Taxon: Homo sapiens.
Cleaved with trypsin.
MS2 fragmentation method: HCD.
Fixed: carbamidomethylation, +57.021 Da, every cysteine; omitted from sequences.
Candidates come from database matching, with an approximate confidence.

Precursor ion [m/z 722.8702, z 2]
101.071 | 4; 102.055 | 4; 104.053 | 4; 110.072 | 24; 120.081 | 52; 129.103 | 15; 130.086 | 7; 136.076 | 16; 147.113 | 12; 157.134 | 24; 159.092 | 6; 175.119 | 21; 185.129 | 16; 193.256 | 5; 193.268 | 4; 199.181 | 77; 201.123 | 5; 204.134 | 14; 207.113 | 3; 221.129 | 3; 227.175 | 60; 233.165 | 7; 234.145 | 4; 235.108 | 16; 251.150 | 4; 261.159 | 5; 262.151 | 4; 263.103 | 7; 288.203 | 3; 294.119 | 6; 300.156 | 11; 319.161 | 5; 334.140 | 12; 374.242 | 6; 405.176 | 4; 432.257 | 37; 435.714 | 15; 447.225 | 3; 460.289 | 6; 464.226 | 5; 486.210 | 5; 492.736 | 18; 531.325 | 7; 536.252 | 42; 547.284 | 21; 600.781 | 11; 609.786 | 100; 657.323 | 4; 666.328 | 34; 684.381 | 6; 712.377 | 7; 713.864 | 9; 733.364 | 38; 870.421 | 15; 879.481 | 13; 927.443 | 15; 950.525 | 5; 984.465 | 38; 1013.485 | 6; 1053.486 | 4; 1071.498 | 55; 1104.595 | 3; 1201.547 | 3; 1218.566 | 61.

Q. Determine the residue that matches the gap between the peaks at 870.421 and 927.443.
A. The spacing comes out at 57.022. That corresponds to glycine (G), residue mass 57.021.

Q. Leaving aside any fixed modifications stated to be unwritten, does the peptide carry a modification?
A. No modification to report.

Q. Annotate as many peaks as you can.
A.
y1 +R: 175.119
y2 +L: 288.203
y4 +GS: 432.257
y5 +D: 547.284
y6 +W: 733.364
y7 +H: 870.421
y7(2+): 435.714
y8 +G: 927.443
y8(2+): 464.226
y9 +G: 984.465
y9(2+): 492.736
y10 +S: 1071.498
y10(2+): 536.252
y11 +F: 1218.566
y11(2+): 609.786
y12(2+) +L: 666.328
b2 +LL: 227.175
b3 +F: 374.242
b7: 712.377
b9 +WD: 1013.485
y10-H2O: 1053.486
y11-NH3: 1201.547
y11-H2O(2+): 600.781
y12-H2O(2+): 657.323
a2: 199.181
a7: 684.381
precursor-H2O(2+): 713.864
SL internal: 201.123
FS-CO internal: 207.113
LF-CO internal: 233.165
FS internal: 235.108
LF internal: 261.159
Imm-H: 110.072
Imm-F: 120.081
Imm-W: 159.092

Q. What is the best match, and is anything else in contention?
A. LLFSGGHWDGSLR [0.99]

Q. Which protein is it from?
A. Neurobeachin-like protein 2 (NBEAL2, Q6ZNJ1), residues 2473 to 2485.

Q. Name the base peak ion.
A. m/z 609.786 = y11(2+); the last 11 residues (FSGGHWDGSLR), charge 2+.

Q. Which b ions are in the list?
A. b2, b3, b7 and b9.